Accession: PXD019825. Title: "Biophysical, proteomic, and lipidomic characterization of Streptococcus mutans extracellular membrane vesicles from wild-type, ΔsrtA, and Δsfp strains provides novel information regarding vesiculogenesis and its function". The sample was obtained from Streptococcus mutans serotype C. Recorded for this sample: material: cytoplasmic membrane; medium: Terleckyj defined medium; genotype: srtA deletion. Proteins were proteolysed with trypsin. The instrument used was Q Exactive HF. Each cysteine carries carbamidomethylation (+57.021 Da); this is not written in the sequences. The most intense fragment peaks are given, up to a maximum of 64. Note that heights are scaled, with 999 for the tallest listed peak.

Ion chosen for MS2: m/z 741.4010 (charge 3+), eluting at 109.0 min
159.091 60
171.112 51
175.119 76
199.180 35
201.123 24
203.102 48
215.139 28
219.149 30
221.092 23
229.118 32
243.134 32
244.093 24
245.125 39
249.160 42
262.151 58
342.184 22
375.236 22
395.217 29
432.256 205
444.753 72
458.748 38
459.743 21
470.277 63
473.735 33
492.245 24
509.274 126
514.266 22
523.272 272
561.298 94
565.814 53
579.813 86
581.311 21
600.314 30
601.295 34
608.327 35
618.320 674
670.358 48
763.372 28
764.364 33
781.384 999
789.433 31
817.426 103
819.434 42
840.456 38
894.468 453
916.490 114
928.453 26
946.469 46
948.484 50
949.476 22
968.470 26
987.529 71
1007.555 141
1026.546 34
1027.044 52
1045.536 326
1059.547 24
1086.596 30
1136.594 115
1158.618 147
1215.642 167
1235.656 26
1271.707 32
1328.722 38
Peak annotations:
175.119 y1
262.151 y2
375.236 y3
432.256 y4
561.298 y5
618.320 y6
781.384 y7
894.468 y8
1007.555 y9
1136.594 y10
1235.656 y11
1026.546 y18 2+
171.112 b2
840.456 b8
987.529 b9
1086.596 b10
1215.642 b11
608.327 b11 2+
1328.722 b12
245.125 y2-NH3
600.314 y6-H2O
601.295 y6-NH3
763.372 y7-H2O
764.364 y7-NH3
201.123 internal-IS
215.139 internal-EI-CO
221.092 internal-YG
229.118 internal-VE
243.134 internal-EI
244.093 internal-GEG
470.277 internal-PPFK
670.358 internal-PPFKEA
1027.044 y18 2+ 13C
Best candidate: VAPPFKEAFVEIIYGEGISR 99%
Modifications: none; Formula: C105H160N24O29; Precursor error: +1.3 ppm; Share of listed intensity explained: 65%; Protein match: Protein RecA (recA, P27624); Taxon: Streptococcus mutans; Precursor neutral mass: 2221.181 Da